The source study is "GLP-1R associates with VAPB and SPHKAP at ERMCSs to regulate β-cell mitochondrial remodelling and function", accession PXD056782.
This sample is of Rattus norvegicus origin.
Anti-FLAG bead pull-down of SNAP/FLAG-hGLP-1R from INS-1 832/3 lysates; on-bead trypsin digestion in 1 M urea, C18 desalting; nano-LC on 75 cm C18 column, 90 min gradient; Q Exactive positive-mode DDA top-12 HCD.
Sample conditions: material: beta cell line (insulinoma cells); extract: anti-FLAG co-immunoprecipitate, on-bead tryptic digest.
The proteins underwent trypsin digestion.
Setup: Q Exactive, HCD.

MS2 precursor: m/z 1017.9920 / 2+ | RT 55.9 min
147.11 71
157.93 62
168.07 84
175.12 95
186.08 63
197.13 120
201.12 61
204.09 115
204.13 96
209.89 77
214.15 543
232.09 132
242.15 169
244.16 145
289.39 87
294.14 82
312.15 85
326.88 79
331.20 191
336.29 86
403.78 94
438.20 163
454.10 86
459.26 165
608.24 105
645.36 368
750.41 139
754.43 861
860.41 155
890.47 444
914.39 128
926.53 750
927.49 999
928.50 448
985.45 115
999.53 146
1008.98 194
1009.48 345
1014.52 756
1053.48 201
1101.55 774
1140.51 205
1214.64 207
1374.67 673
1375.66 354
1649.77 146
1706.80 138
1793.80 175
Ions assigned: 147.11: y(1); 244.16: y(2); 331.20: y(3); 459.26: y(4); 645.36: y(6); 927.49: y(9); 1014.52: y(10); 1101.55: y(11); 1214.64: y(12); 1374.67: y(14); 1649.77: y(17); 1706.80: y(18); 1793.80: y(19); 242.15: b(2); 312.15: b(3)-NH3; 214.15: a(2); 1008.98: prec-H2O++; 1009.48: prec-NH3++; 232.09: internal-SGS
Peptide matches:
- QISGSSTGCLSSPNASVQSPK (secure)
Molecular formula: C82H139N25O33S | Monoisotopic mass: 2033.9688 Da | Precursor error: +0.3 ppm | Cleavages seen: 13 of 20 | Residues the ladder does not order: Q1-I2, S5-T7, G8-C9, P13-A15, S16-V17